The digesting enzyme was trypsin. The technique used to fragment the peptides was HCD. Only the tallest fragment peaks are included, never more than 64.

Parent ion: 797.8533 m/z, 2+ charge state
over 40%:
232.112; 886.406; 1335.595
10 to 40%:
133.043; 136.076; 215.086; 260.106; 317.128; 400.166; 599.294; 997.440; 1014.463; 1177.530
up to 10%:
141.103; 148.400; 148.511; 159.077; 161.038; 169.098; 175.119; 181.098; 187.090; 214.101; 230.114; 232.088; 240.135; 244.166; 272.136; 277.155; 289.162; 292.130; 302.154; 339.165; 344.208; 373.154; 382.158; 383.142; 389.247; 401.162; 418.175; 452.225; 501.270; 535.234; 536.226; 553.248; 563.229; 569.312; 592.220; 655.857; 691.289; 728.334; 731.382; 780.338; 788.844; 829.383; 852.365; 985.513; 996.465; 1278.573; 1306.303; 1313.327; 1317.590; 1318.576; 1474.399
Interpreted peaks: a(1) = 133.043, immonium Y = 136.076, GT internal = 159.077, y(1) = 175.119, a(2) = 232.112, b(2) = 260.106, y(2)-NH3 = 272.136, y(2) = 289.162, YQ internal = 292.130, b(3) = 317.128, b(4)-H2O = 400.166, b(4) = 418.175, y(3) = 452.225, b(5)-H2O = 563.229, y(4) = 599.294, b(6)-H2O = 691.289, y(5) = 728.334, prec-H2O^2 = 788.844, y(6) = 829.383, y(7) = 886.406, y(8)-NH3 = 997.440, y(8) = 1014.463, y(9) = 1177.530, y(10) = 1278.573, y(11)-H2O = 1317.590, y(11)-NH3 = 1318.576, y(11) = 1335.595
Best candidate: C[+57.0215]VGTYQGTEFYNR [very high]
Modified residues: carbamidomethylation on C1 | Molecular formula: C69H99N19O23S | Monoisotopic mass: 1593.6882 Da | Mass error: +2.4 ppm | Observed mass: 1593.692 Da | Stretches of unproven order: C1-V2